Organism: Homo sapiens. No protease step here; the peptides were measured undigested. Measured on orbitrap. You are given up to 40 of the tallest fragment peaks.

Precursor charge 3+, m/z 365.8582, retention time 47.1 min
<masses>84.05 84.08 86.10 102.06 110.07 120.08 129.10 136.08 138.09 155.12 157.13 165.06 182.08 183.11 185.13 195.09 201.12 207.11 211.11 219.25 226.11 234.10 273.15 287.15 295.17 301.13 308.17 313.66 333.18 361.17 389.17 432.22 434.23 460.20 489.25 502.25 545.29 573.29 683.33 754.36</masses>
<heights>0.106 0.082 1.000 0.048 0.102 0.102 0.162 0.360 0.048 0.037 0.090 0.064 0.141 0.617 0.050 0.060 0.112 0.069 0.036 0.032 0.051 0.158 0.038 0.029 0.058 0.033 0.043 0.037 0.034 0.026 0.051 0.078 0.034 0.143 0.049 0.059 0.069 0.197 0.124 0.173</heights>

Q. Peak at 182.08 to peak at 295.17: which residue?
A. The match is leucine or isoleucine (L/I): gap 113.09, residue mass 113.08.

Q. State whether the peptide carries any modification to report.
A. The answer is no.

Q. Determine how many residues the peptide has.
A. Residue count: 10.

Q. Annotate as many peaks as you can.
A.
y1 182.08
y2 295.17
y4 489.25
y5^2+ 313.66
y6 683.33
y7 754.36
y8^2+ 434.23
b2-18 211.11
a1 102.06
a2 201.12
LA-28 internal 157.13
LA internal 185.13
GH internal 195.09
GHL internal 308.17
GHGH internal 389.17
imm(E-18) 84.05
imm(L/I) 86.10
imm(H) 110.07
imm(Y) 136.08

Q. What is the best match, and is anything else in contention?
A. EVLAGHGHLY (0.99)

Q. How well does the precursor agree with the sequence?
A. Calculated m/z: 365.8576; error: +1.7 ppm.

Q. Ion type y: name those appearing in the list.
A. y1, y2, y4, y5, y6, y7 and y8.